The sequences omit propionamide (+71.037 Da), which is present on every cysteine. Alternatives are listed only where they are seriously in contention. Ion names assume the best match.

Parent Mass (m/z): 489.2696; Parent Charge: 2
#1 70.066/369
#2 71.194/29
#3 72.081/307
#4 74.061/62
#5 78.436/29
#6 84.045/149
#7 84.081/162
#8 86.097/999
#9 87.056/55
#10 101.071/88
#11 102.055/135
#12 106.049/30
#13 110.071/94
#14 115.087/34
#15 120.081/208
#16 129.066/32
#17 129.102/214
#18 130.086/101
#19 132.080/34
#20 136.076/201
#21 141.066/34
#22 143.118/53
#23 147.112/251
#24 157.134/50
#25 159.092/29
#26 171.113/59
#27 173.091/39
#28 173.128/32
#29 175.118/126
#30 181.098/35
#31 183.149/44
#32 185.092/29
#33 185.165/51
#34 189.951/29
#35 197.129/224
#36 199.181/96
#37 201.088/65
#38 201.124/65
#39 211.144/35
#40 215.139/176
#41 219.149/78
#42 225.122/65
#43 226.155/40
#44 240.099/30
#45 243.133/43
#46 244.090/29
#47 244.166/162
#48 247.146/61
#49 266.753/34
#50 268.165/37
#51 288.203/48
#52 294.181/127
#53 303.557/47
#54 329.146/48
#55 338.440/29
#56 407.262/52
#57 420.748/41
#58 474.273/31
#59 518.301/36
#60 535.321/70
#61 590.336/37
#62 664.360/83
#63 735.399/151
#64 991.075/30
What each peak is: y1 (147.112) | y2 (294.181) | y3 (407.262) | y4 (535.321) | y4 2+ (268.165) | y5 (664.360) | y6 (735.399) | b2 (243.133) | y1-H2O (129.102) | y1-NH3 (130.086) | y4-NH3 (518.301) | b2-H2O (225.122) | a1 (102.055) | a2 (215.139) | AE-CO internal (173.091) | AE internal (201.088) | AEQ internal (329.146) | immonium E-H2O (84.045) | immonium K-NH3 (84.081) | immonium L/I (86.097) | immonium Q (101.071) | immonium F (120.081)
Assignment: ELAEQLFK
Estimated probability: 0.99
Formula: C45H72N10O14
Calculated mass: 976.5229 Da
Matched intensity: 53%
Backbone bonds with an ion: 6 of 7
Protein: SET binding factor 2 (SBF2, A0A3Q1ML04)
Protein's organism: Bos taurus
Residues the ladder does not order: E1-L2

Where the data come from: In terms of species, the sample is from Bos taurus. Experimental condition: strain: German Holstein; material: kidney cortex and medulla; medium: total mixed ration, 15% crude protein. The protease used was trypsin. Data acquired on Q Exactive HF.